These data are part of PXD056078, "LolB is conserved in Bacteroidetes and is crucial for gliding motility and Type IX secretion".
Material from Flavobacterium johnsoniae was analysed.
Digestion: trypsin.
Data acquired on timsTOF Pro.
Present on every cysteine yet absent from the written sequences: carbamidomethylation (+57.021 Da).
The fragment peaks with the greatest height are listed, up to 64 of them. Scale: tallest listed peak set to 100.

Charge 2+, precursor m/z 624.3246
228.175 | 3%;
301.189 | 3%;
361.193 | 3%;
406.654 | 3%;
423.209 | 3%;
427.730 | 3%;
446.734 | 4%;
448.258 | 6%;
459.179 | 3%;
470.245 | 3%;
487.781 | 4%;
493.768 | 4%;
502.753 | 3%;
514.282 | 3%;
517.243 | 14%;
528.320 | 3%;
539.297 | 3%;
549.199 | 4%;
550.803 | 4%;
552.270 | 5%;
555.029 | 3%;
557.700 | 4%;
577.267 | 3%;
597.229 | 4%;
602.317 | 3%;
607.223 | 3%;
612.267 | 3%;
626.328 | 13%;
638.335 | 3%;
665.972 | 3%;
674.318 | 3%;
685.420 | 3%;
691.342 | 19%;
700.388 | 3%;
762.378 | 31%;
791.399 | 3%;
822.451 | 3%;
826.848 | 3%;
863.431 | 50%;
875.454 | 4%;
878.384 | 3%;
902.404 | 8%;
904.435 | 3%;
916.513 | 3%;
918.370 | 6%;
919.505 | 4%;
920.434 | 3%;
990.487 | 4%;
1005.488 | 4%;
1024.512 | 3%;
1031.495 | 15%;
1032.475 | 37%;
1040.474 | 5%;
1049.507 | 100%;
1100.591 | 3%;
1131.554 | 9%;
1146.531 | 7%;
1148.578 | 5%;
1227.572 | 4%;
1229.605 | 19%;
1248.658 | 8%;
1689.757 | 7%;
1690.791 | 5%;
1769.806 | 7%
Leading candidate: VVWTANEFGPK - firm, 99%
Elemental formula: C59H86N14O16; Theoretical neutral mass: 1246.6346 Da; Explained intensity: 55%; Bonds covered: 7 of 10; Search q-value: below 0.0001; Measured neutral mass: 1246.635 Da; Stretches of unproven order: N6-E7, G9-K11
Fragment annotation:
1049.51  y(9)
863.43  y(8)
1032.48  y(9)-NH3
762.38  y(7)
691.34  y(6)
1031.50  y(9)-H2O
1131.55  y(10)-NH3
448.26  y(4)
1148.58  y(10)
674.32  y(6)-NH3
301.19  y(3)
539.30  b(5)-H2O
423.21  y(8)-H2O^2